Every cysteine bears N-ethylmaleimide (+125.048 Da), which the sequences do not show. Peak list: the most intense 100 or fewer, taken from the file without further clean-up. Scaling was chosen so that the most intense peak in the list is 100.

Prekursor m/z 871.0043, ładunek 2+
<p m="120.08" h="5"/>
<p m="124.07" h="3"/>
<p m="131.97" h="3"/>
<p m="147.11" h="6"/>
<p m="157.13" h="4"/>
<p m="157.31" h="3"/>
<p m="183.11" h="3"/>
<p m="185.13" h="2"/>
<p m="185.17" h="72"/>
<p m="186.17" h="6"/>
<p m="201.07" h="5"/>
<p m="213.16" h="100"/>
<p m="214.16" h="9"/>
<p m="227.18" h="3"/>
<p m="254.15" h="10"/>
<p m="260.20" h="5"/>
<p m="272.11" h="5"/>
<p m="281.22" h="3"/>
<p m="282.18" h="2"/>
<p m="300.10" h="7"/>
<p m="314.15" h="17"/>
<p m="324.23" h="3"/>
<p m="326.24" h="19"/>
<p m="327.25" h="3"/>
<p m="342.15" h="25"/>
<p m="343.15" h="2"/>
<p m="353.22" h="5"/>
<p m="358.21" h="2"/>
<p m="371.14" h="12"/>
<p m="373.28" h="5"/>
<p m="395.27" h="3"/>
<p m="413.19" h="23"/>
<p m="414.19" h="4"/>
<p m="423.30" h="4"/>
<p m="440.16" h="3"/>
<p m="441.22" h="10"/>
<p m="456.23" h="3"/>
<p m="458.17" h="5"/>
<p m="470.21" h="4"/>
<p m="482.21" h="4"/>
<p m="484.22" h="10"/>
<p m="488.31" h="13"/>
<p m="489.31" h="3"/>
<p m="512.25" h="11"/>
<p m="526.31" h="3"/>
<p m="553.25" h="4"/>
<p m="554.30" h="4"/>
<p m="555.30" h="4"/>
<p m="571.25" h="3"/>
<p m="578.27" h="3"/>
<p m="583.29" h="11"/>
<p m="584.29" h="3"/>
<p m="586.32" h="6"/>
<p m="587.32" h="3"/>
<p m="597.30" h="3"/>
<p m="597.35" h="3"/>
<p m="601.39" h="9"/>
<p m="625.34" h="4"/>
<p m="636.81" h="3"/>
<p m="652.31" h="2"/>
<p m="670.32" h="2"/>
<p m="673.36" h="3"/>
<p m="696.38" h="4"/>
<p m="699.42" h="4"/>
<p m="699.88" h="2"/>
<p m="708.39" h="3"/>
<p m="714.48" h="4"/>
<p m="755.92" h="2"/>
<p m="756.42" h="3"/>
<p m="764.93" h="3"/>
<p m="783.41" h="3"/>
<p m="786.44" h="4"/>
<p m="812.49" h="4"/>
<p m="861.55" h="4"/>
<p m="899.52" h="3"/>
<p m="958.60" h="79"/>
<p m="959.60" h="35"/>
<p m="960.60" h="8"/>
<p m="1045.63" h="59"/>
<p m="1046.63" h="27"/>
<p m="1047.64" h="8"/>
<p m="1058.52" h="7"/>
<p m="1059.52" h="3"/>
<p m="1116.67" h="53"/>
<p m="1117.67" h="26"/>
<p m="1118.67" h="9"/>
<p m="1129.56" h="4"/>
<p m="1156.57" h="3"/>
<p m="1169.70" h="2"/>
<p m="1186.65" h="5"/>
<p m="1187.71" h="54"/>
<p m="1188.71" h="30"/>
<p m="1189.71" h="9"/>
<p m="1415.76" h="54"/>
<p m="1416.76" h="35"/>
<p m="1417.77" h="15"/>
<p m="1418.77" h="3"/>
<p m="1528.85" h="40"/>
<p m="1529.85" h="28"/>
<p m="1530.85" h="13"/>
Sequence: IVLCAASPFLLDLLK
Match confidence: 99%
Alternatives: nothing close
PTMs: only the fixed ones
Mass error: +2.6 ppm
Share of listed intensity explained: 87%
Cleavages seen: 13 of 14
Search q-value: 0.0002
Protein: Transcription activator GAGA (Trl, Q08605)
Observed mass: 1739.994 Da
Residues the ladder does not order: I1-V2
Annotation:
- F immonium, 120.08
- y1, 147.11
- a2, 185.17
- a2 13C, 186.17
- b2, 213.16
- b2 13C, 214.16
- int. LL, 227.18
- y2, 260.20
- int. CA-CO, 272.11
- int. CA, 300.10
- int. LC-CO, 314.15
- b3, 326.24
- b3 13C, 327.25
- int. LC, 342.15
- int. LC 13C, 343.15
- int. PFL, 358.21
- int. CAA, 371.14
- y3, 373.28
- int. LCA, 413.19
- int. LCA 13C, 414.19
- int. VLC, 441.22
- int. CAAS, 458.17
- int. LCAA, 484.22
- y4, 488.31
- y4 13C, 489.31
- int. VLCA, 512.25
- a4, 526.31
- b4, 554.30
- int. PFLLD, 586.32
- int. PFLLD 13C, 587.32
- y5, 601.39
- b5, 625.34
- b6, 696.38
- y12²⁺, 708.39
- y6, 714.48
- y13-H2O²⁺, 755.92
- y13-H2O²⁺ 13C, 756.42
- y13²⁺, 764.93
- b7, 783.41
- y7, 861.55
- y8, 958.60
- y8 13C, 959.60
- y8 13C2, 960.60
- y9, 1045.63
- y9 13C, 1046.63
- y9 13C2, 1047.64
- y10, 1116.67
- y10 13C, 1117.67
- y10 13C2, 1118.67
- y11-H2O, 1169.70
- y11, 1187.71
- y11 13C, 1188.71
- y11 13C2, 1189.71
- y12, 1415.76
- y12 13C, 1416.76
- y12 13C2, 1417.77
- y12 13C3, 1418.77
- y13, 1528.85
- y13 13C, 1529.85
- y13 13C2, 1530.85

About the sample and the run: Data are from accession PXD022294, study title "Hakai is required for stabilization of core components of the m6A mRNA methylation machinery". The specimen is from Drosophila melanogaster. Experimental condition: strain: S2R+; material: cells; silac mix: Hakai knockdown (heavy) vs lacZ control knockdown (light), forward. Peptides were produced with trypsin as the protease. Mass spectrometer: Q Exactive Plus. Fragmentation method: HCD.